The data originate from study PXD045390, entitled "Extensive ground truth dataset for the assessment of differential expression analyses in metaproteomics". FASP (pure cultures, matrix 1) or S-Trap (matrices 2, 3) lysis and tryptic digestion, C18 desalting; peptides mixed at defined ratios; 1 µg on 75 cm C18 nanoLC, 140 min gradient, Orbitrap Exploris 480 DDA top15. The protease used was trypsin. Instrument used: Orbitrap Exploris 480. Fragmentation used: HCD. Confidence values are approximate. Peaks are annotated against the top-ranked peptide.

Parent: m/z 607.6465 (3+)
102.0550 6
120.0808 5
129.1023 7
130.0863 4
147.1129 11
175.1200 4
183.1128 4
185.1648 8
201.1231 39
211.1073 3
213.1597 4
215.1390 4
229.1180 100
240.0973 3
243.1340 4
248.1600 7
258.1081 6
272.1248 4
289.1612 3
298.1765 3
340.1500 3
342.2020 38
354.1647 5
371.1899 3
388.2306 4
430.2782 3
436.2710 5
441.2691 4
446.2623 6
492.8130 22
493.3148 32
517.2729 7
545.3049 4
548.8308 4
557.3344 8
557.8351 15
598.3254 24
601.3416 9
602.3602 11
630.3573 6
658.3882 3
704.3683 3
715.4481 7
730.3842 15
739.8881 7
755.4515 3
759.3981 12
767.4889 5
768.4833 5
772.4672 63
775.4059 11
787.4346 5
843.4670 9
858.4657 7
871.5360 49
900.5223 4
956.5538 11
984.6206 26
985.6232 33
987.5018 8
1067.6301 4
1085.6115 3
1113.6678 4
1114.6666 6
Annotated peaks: y1 +R 175.1200 | y4 +AAL 430.2782 | y5 +D 545.3049 | y6 +L 658.3882 | y12(2+) 704.3683 | y13(2+) +A 739.8881 | y14(2+) +A 775.4059 | y14(3+) 517.2729 | b3 +GDV 272.1248 | y8-H2O(2+) 441.2691 | imm E 102.0550
Best candidate: GDVAANEHQQLLDAALR (very likely)
PTMs: none | Formula: C76H125N25O27 | Theoretical neutral mass: 1819.9177 Da | Error: -0.0 ppm | Matched intensity: 8% | Bonds covered: 7 of 16 | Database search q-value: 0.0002 | Neutral mass: 1819.918 Da
Further peaks fit a co-eluting peptide: QELLENVVNR [z=2] - b2 258.1081 | y2 289.1612 | b3 371.1899 | y3 388.2306 | y5 601.3416 | y6 730.3842 | y7 843.4670 | y8 956.5538